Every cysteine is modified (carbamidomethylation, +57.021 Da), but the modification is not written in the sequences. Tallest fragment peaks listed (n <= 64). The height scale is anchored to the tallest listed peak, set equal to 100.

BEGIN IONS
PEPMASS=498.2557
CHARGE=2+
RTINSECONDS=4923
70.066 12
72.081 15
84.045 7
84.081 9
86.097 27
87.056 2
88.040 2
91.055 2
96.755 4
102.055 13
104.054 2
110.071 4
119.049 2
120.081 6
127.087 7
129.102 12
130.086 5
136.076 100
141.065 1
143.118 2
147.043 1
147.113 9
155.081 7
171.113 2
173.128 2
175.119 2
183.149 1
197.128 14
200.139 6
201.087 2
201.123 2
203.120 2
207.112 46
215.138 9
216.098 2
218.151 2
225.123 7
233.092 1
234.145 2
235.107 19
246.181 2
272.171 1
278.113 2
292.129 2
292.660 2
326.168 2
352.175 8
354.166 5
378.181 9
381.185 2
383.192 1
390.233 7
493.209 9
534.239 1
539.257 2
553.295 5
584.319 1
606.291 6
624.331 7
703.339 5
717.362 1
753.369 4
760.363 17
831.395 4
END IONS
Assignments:
147.11  y1 +K
246.18  y2 +V
390.23  y4 +GS
553.30  y5 +Y
624.33  y6 +A
753.37  y7 +E
129.10  y1-18
130.09  y1-17
225.12  b2-18
354.17  b3-18
831.40  b8-18
102.06  a1
215.14  a2
201.09  internal-EA
72.08  imm(V)
84.05  imm(E-18)
84.08  imm(K-17)
86.10  imm(L/I)
136.08  imm(Y)
Proposed peptides:
1) ELEAYGSVK | 99%
Calculated monoisotopic mass: 994.4971 Da | Mass error: -0.3 ppm | Share of listed intensity explained: 52% | Cleavages seen: 6 of 8 | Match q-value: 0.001 | Measured neutral mass: 994.497 Da
Probably co-isolated: YAGPLDCAK (2+), giving y2 218.15, b2 235.11, b3 292.13, y3 378.18, y4 493.21, y5 606.29, y6 703.34, y7 760.36

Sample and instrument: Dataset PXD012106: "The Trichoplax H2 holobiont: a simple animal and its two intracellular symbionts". Source organism: Trichoplax sp. H2. The sample: material: whole animals. Proteolytic enzyme: trypsin. The mass spectrometer used was Q Exactive, with HCD as the fragmentation method.